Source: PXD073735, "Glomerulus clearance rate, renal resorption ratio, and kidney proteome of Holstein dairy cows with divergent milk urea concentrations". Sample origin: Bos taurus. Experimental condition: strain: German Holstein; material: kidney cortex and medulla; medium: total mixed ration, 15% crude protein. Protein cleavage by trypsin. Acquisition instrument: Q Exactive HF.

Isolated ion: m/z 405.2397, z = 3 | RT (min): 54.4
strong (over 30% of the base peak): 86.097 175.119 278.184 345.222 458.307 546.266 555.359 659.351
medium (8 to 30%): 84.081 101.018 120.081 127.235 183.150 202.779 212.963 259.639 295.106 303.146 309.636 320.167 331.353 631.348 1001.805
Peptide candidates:
- YRPELPLAVR (confidence 0.99)
Mass error: -0.5 ppm; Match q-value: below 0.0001; Order not fixed by the main ion series: Y1-R2, P3-E4, A8-V9
Identified fragments:
imm(L/I) 86.097
y1 175.119
y5(2+) 278.184
b2-17 303.146
b2 320.167
y3 345.222
y4 458.307
b4 546.266
y5 555.359
b5 659.351